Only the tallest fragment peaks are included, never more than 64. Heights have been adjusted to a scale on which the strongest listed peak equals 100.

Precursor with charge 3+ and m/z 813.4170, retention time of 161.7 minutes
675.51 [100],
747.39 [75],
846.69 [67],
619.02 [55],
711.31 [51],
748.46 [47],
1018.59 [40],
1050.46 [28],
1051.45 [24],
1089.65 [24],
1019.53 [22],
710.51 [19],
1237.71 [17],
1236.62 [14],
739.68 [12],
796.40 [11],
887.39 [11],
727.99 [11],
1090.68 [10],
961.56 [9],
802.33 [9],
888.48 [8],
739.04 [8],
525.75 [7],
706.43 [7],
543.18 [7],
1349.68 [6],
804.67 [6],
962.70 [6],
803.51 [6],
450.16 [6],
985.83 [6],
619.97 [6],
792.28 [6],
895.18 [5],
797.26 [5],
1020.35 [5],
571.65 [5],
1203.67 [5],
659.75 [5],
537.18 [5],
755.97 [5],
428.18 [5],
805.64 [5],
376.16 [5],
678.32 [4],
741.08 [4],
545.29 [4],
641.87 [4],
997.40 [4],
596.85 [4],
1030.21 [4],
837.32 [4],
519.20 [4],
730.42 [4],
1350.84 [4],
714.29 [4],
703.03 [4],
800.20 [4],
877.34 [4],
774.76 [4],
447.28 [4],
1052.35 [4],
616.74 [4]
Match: (+229.16)-EWQDVYWIAGDVPLSQFR [confident, 99%]
Elemental formula: C112[13C]4H165N26[15N]O31
Mass error: +0.9 ppm
Explained intensity: 69%
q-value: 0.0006
Protein: Nudix hydrolase 3 (PAPYR_1196, A0ABQ8UWA5)
Order taken from the database: E1-V5, D11-V12, Q16-R18
Peak annotations:
675.51 [100] b_8(2+),
747.39 [75] y_6,
846.69 [67] b_12(2+) or y_7,
619.02 [55] b_7(2+),
711.31 [51] b_9(2+),
748.46 [47] y_6 iso1,
1018.59 [40] y_9,
1050.46 [28] b_6,
1051.45 [24] unknown,
1089.65 [24] y_10,
1019.53 [22] y_9 iso1,
710.51 [19] unknown,
1237.71 [17] unknown,
1236.62 [14] b_7,
739.68 [12] b_10(2+),
796.40 [11] unknown,
887.39 [11] b_5,
727.99 [11] unknown,
1090.68 [10] y_10 iso1,
961.56 [9] y_8,
802.33 [9] unknown,
888.48 [8] unknown,
739.04 [8] unknown,
525.75 [7] unknown,
706.43 [7] unknown,
543.18 [7] unknown,
1349.68 [6] b_8,
804.67 [6] unknown,
962.70 [6] y_8 iso1,
803.51 [6] unknown,
450.16 [6] y_3,
985.83 [6] unknown,
619.97 [6] unknown,
792.28 [6] unknown,
895.18 [5] b_13(2+),
797.26 [5] unknown,
1020.35 [5] unknown,
571.65 [5] unknown,
1203.67 [5] unknown,
659.75 [5] unknown,
537.18 [5] y_4,
755.97 [5] unknown,
428.18 [5] unknown,
805.64 [5] unknown,
376.16 [5] unknown,
678.32 [4] unknown,
741.08 [4] unknown,
545.29 [4] unknown,
641.87 [4] unknown,
997.40 [4] unknown,
596.85 [4] unknown,
1030.21 [4] unknown,
837.32 [4] unknown,
519.20 [4] unknown,
730.42 [4] unknown,
1350.84 [4] b_8 iso1,
714.29 [4] unknown,
703.03 [4] unknown,
800.20 [4] unknown,
877.34 [4] unknown,
774.76 [4] unknown,
447.28 [4] unknown,
1052.35 [4] unknown,
616.74 [4] unknown

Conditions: The sample analysed here came from Paratrimastix pyriformis. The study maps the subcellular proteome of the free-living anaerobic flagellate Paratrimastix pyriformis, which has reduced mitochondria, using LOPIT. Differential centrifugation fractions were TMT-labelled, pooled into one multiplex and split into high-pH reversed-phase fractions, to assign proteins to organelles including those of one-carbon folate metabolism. Recorded for this sample: material: cells; tmt channels: differential centrifugation subcellular fractions (LOPIT). Proteolytic enzyme: trypsin. MS2 spectra: CID, acquired on Orbitrap Fusion. Fragment m/z values are accurate only to about 0.5.